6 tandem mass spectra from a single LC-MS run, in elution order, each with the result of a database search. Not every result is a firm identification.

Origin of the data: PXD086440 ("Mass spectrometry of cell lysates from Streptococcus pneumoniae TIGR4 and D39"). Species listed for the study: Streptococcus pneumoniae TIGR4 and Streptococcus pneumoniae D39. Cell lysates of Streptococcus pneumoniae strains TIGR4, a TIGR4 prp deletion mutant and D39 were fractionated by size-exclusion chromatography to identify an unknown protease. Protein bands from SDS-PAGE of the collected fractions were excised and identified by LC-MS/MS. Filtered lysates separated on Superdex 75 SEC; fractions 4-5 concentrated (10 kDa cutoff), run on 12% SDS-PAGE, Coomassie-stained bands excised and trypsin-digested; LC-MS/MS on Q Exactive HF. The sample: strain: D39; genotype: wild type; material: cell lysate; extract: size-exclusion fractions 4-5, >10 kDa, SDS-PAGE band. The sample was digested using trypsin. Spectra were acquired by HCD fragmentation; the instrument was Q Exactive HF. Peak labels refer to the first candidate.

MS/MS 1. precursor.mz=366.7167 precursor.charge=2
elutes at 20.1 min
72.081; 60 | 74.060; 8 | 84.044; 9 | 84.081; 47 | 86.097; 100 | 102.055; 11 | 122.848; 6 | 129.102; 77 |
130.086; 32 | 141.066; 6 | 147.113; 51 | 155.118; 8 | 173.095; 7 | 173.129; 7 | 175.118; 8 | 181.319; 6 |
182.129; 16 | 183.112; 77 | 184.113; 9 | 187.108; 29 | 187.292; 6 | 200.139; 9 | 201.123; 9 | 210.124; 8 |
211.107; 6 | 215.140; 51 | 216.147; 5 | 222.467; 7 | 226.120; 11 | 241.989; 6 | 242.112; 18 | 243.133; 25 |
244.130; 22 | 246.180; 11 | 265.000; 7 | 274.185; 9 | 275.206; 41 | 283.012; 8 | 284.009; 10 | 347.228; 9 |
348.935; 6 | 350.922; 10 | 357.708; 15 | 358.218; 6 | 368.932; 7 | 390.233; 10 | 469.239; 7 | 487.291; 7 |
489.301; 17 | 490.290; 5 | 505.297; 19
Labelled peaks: -
Best candidate: no peptide assigned
Neutral mass: 731.419 Da

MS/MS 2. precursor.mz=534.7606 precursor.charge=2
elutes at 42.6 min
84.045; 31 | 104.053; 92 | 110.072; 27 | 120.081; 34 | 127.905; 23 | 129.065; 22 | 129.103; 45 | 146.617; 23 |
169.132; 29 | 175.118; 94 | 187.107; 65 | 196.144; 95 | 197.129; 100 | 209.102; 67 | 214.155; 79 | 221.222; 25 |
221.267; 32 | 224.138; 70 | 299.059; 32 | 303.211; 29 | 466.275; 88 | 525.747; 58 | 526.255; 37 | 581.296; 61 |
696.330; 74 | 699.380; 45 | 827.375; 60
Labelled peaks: y1 = 175.118, y2 = 303.211, y3 = 466.275, y4 = 581.296, y5 = 696.330, y6 = 827.375, b2-H2O = 224.138, a2 = 214.155, precursor-H2O^2+ = 525.747, precursor-NH3^2+ = 526.255, Imm-Q-NH3 = 84.045, Imm-M = 104.053
Best candidate: QLMDDYKR - 99%
Species: Streptococcus pneumoniae
Neutral mass: 1067.507 Da

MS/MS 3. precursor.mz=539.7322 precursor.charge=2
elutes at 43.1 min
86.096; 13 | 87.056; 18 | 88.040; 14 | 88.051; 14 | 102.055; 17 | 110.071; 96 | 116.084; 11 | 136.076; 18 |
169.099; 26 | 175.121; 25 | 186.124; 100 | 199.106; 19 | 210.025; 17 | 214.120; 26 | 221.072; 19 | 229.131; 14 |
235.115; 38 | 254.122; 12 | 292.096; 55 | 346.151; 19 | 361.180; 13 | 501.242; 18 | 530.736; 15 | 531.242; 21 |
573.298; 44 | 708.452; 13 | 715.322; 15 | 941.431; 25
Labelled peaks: -
Best candidate: none found
Neutral mass: 1077.450 Da

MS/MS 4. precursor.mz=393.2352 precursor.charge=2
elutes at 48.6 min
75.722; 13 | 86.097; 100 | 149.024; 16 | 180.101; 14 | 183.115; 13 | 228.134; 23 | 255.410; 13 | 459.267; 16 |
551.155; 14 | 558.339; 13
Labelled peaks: y4 = 459.267, y5 = 558.339, b2 = 228.134, Imm-L/I = 86.097
Best candidate: INVGNRL - 60%
Neutral mass: 784.456 Da

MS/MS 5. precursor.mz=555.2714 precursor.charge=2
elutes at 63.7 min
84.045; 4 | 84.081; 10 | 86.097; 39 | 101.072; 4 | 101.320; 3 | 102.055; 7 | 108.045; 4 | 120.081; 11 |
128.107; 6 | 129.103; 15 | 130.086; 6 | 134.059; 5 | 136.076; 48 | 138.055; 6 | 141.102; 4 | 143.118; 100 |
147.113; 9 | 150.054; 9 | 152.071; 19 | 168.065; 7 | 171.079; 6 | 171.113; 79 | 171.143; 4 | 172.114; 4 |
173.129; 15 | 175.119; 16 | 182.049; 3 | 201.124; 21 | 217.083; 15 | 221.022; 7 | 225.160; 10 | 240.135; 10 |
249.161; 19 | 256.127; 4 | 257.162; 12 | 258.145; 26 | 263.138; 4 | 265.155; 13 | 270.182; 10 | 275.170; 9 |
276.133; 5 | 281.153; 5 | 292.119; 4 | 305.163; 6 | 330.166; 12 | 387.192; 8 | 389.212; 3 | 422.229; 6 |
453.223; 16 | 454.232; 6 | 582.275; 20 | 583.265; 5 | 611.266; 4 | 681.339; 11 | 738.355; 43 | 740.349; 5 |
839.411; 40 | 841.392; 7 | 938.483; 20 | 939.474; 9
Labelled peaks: -
Best candidate: unidentified
Neutral mass: 1108.528 Da

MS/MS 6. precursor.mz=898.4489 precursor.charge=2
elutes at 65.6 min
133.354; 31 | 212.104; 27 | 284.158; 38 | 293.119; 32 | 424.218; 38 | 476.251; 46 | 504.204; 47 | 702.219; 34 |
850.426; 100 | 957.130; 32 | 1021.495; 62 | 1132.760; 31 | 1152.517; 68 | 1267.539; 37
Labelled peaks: y7 = 850.426, y9 = 1021.495, y10 = 1152.517, b3-H2O = 284.158, int(NP) = 212.104
Best candidate: STLSAAIMGNPNYEVTK - 60%
Neutral mass: 1794.883 Da